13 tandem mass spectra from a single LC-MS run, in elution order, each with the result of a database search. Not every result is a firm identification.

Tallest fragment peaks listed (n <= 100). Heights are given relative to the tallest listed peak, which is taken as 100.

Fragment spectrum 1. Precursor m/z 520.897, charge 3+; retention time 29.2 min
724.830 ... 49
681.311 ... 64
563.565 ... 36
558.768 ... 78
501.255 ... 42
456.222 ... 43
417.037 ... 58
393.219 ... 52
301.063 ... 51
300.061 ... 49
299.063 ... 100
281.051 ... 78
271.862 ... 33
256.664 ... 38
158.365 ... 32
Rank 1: EADEDSEPEREVR (90%)
Annotation: 393.219 = y6++; 501.255 = y8++; 558.768 = y9++

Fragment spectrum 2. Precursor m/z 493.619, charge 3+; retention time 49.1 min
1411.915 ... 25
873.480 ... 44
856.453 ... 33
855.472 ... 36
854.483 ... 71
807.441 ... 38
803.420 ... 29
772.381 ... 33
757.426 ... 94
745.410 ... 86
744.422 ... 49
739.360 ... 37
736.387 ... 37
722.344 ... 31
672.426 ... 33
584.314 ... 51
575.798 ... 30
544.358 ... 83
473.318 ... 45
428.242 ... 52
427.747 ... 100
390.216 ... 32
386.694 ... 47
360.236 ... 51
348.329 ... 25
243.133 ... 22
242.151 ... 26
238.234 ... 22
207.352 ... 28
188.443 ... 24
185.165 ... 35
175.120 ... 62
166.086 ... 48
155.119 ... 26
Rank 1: VLVHTDAAQALGKR (99%)
Annotation: 175.120 = y1; 185.165 = a2; 242.151 = internal ALG; 360.236 = y3; 473.318 = y4; 544.358 = y5; 575.798 = y11-NH3++; 584.314 = y11++; 672.426 = y6; 736.387 = b7; 807.441 = b8

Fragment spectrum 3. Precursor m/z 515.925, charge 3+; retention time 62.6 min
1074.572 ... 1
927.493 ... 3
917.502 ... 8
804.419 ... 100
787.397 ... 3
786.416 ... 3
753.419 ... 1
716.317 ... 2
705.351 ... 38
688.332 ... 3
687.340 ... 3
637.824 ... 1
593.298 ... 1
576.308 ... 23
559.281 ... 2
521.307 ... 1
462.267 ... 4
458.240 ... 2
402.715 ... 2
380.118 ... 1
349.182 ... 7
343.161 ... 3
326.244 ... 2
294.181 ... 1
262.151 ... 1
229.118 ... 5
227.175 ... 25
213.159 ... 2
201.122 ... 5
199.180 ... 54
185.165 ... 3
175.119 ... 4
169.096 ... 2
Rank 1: SSPAEFSSSQHLLR (90%)
Annotation: 175.119 = y1; 343.161 = b4; 593.298 = y10-H2O++; 637.824 = y11++; 927.493 = y8; 1074.572 = y9
Probably co-isolated: LIVENLSSR/2 at m/z 515.80, with 227.175 = b2; 262.151 = y2; 326.244 = b3; 349.182 = y3; 462.267 = y4; 576.308 = y5; 705.351 = y6; 804.419 = y7; 917.502 = y8

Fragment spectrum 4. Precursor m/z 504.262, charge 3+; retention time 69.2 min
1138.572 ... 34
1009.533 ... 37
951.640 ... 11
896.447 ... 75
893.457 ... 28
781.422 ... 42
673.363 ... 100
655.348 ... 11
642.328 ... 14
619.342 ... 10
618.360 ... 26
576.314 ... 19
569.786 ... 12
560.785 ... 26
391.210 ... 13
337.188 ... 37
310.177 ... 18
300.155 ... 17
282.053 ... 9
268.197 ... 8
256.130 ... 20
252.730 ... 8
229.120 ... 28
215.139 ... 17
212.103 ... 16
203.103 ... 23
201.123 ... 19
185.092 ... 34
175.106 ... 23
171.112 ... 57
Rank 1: TTAVEIDYDSLKR (99%)
Annotation: 171.112 = internal AV; 175.106 = a2; 185.092 = b2-H2O; 201.123 = internal SL; 203.103 = b2; 229.120 = internal VE; 256.130 = b3-H2O; 300.155 = internal AVE; 391.210 = y6++; 560.785 = y9-H2O++; 569.786 = y9++; 618.360 = y5; 781.422 = y6; 896.447 = y7; 1009.533 = y8; 1138.572 = y9

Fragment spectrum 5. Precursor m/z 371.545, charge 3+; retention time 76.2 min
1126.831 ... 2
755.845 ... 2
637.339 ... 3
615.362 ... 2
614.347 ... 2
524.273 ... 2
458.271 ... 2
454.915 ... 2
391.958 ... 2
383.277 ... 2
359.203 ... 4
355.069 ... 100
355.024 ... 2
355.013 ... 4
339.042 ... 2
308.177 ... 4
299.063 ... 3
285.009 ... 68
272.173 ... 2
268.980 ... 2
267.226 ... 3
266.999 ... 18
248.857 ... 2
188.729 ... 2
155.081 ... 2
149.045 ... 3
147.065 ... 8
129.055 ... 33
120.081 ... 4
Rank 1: GIHFSIVSPR (90%)
Annotation: 120.081 = imm. F; 272.173 = y2; 308.177 = b3; 359.203 = y3; 458.271 = y4; 637.339 = b6-H2O

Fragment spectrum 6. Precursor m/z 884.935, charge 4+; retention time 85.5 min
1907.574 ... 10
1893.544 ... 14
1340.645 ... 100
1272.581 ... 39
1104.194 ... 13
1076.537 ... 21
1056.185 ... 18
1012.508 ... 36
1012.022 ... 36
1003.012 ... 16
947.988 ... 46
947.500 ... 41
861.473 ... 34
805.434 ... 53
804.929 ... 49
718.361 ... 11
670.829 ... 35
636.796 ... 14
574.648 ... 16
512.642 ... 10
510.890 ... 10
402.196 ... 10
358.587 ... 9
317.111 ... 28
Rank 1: LLEQWEKDDDIEEGDLPEHKRPSAPIDFSK (60%)
Annotation: 574.648 = y15+++; 636.796 = b10++; 804.929 = y14++; 805.434 = y14++ isotope; 861.473 = y15++; 947.500 = y17++; 1003.012 = y18-H2O++; 1012.022 = y18++; 1076.537 = y19++; 1104.194 = y28+++; 1272.581 = b10

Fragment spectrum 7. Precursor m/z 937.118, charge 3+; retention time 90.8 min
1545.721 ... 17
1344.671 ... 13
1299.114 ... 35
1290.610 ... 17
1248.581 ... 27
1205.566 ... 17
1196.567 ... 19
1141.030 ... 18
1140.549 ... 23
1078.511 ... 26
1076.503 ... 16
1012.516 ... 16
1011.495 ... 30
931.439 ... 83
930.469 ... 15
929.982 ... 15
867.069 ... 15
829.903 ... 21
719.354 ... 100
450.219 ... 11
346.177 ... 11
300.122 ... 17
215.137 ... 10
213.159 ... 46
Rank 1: VLTSEEEYSLLSDKHFPDPTASSEK (90%)
Annotation: 213.159 = b2; 450.219 = y4; 719.354 = y7; 829.903 = y15++; 931.439 = y9; 1011.495 = y18++; 1078.511 = y10; 1140.549 = y20++; 1196.567 = y21-NH3++; 1248.581 = y22++; 1290.610 = y23-NH3++; 1299.114 = y23++; 1545.721 = y14

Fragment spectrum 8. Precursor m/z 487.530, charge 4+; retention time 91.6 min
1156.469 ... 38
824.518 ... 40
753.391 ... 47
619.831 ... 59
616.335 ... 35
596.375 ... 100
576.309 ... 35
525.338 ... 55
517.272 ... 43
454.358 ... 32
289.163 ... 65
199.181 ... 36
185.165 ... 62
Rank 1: KPVTVAISLEGVHVIDNR (90%)
Annotation: 289.163 = y2; 517.272 = y4; 525.338 = b5; 576.309 = y10++; 596.375 = b6; 616.335 = y5; 619.831 = y11++; 753.391 = y6

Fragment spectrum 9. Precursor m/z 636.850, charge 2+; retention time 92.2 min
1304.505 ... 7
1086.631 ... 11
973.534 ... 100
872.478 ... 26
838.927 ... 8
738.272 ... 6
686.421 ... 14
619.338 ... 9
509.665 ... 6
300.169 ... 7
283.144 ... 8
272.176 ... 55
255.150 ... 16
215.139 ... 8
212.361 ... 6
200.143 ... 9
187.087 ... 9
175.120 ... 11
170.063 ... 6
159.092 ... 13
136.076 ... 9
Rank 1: WITGEGEIVLR (99%)
Annotation: 159.092 = imm. W; 175.120 = y1; 215.139 = internal IT; 272.176 = a2; 300.169 = b2; 686.421 = y6; 872.478 = y8; 973.534 = y9; 1086.631 = y10

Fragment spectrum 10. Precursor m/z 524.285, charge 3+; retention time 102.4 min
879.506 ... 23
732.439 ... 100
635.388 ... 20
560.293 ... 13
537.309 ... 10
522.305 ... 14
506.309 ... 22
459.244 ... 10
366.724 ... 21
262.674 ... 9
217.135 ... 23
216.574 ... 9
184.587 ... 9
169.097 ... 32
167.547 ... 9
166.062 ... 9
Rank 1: TTLIRFFNGDMKK (60%)
Annotation: 366.724 = b6++; 560.293 = y5-H2O; 732.439 = b6; 879.506 = b7

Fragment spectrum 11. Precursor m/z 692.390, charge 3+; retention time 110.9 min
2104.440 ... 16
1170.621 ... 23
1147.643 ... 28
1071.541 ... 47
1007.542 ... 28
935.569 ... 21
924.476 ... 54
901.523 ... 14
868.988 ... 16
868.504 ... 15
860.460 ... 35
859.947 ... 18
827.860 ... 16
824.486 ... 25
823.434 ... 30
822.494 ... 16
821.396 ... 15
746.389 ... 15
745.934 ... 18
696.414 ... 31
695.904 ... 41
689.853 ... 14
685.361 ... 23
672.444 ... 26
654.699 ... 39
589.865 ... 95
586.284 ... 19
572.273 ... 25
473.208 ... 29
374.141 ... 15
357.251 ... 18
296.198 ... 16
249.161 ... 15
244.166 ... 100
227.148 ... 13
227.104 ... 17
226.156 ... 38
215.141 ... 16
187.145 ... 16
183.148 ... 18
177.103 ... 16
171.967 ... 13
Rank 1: IPEM[Oxidation]VVPDVRLPEVQLPK (90%)
Annotation: 183.148 = a2; 226.156 = y2-H2O; 244.166 = y2; 296.198 = internal VVP; 357.251 = y3; 374.141 = internal PEM[Oxidation]; 473.208 = internal PEM[Oxidation]V; 572.273 = internal PEM[Oxidation]VV; 586.284 = b5; 589.865 = y10++; 654.699 = y17+++; 685.361 = b6; 695.904 = y12++; 746.389 = b13++; 859.947 = b15++; 868.504 = y15++

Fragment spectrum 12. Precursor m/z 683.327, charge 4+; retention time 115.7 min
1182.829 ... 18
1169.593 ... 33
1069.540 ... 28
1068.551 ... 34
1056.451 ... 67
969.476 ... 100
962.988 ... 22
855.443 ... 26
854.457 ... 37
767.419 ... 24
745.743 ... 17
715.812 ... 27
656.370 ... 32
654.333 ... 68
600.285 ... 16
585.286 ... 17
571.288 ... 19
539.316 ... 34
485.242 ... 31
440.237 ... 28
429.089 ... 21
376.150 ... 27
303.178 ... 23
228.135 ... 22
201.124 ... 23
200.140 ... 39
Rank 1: QVFDSLHMDPYDLTVDSLDVHAGR (90%)
Annotation: 200.140 = a2; 201.124 = internal SL; 228.135 = b2; 303.178 = y3; 376.150 = internal DPY; 440.237 = y4; 485.242 = y9++; 654.333 = y6; 715.812 = b12-H2O++; 767.419 = y7; 854.457 = y8; 969.476 = y9; 1056.451 = b9-NH3; 1068.551 = y10; 1169.593 = y11

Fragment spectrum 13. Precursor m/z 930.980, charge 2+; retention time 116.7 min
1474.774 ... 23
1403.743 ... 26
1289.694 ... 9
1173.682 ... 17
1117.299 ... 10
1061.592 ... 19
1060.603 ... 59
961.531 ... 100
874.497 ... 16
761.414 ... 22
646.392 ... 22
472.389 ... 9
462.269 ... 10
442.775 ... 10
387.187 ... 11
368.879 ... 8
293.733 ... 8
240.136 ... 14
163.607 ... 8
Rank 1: GSLEADDLVSLDALSTVR (99%)
Annotation: 240.136 = b3-H2O; 387.187 = b4; 462.269 = y4; 646.392 = y6; 761.414 = y7; 874.497 = y8; 961.531 = y9; 1060.603 = y10; 1173.682 = y11; 1403.743 = y13; 1474.774 = y14

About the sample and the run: Species of origin: Mus musculus. The peptides come from proteins digested with trypsin. MS instrument: Orbitrap Exploris 480 | fragmentation: HCD.